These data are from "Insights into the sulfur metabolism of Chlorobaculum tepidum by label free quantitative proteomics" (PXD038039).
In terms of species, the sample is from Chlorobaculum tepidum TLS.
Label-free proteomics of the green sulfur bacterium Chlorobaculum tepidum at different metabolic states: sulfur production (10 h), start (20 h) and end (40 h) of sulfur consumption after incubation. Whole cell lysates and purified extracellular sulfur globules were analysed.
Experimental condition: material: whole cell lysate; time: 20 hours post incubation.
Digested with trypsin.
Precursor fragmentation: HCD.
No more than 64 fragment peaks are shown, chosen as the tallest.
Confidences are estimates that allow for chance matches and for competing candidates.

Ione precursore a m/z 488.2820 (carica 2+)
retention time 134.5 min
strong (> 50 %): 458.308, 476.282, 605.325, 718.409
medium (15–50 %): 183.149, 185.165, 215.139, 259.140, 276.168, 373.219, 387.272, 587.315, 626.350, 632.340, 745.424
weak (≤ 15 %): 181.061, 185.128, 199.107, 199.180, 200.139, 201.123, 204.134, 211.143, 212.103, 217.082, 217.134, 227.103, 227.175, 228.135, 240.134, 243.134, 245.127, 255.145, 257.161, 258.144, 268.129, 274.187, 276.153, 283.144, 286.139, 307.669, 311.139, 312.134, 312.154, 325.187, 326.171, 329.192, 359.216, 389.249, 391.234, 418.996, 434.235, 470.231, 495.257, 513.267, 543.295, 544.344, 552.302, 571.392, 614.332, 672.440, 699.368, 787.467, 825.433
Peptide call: KSANVSITR, 90%
Modifications: none | Precursor error: -1.5 ppm | Bonds covered: 3 of 8 | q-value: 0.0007 | Residues whose order the peaks leave open: K1-V5, T8-R9
Peaks accounted for: 199.107 (b2-NH3), 259.140 (y2-NH3), 276.168 (y2), 389.249 (y3), 476.282 (y4), 587.315 (b6)
Likely also present: VINM(ox)HTIKPIDTLAIVR (4+, m/z 488.28): 274.187 (y2), 387.272 (y3), 458.308 (y4), 571.392 (y5), 672.440 (y6), 787.467 (y7), 825.433 (b7)